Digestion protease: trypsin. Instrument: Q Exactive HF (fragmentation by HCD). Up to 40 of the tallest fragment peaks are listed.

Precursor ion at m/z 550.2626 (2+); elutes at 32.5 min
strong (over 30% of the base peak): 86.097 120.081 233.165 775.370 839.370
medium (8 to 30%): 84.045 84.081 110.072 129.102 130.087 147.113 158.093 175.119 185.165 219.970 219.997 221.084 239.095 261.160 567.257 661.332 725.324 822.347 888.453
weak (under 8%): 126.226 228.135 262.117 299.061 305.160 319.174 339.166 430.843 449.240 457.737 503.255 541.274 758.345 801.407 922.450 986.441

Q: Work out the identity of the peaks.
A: y(1) +R = 175.119, y(3) +SG = 319.174, y(5) +TM(+15.99) = 567.257, y(7) +GT = 725.324, y(8) +N = 839.370, y(9) +F = 986.441, b(2) +IF = 261.160, y(1)-NH3 = 158.093, y(5)-CH4SO = 503.255, y(7)-CH4SO = 661.332, y(8)-CH4SO = 775.370, y(8)-NH3 = 822.347, a(2) = 233.165, internal FN = 262.117, Imm-L/I = 86.097, Imm-F = 120.081

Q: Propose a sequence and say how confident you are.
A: IFNGTTM(+15.99)SGR [0.99]

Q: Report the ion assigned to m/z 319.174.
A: At m/z 319.174 the ion is y(3), which denotes the last 3 residues (SGR), charge 1+.